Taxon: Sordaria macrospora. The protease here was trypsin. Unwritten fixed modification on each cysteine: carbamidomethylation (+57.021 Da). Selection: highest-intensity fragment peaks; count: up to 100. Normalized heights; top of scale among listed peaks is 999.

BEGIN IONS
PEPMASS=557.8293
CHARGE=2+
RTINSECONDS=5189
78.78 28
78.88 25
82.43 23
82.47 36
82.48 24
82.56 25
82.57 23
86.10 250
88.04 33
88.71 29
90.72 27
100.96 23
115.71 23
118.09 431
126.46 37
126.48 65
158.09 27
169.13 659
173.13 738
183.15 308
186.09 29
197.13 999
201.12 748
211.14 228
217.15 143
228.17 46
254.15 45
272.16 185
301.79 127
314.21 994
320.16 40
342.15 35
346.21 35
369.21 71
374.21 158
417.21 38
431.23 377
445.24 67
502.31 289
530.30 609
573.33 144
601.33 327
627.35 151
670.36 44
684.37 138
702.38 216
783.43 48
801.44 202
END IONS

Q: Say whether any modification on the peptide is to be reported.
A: No, none to report.

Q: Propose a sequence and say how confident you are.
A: SIAPIYGVPVV (99%)

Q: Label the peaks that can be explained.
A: 86.10 [imm. L/I], 118.09 [y1], 169.13 [internal VP-CO], 173.13 [a2], 183.15 [internal PI-CO], 197.13 [internal VP], 201.12 [b2], 211.14 [internal PI], 217.15 [y2], 254.15 [b3-H2O], 272.16 [b3], 314.21 [y3], 320.16 [internal YGV], 369.21 [b4], 374.21 [internal PIY], 417.21 [internal YGVP], 431.23 [internal PIYG], 445.24 [internal APIY], 530.30 [internal PIYGV], 627.35 [b6-H2O], 684.37 [b7-H2O], 702.38 [b7], 783.43 [b8-H2O], 801.44 [b8]

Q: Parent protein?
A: Fructose-bisphosphate aldolase (SMACR_08213, A0A8S8ZDL3), residues 98 to 108.

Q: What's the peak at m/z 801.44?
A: What appears at m/z 801.44 is b8, namely the first 8 residues (SIAPIYGV), charge 1+.

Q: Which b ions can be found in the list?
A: b2, b3, b4, b7 and b8.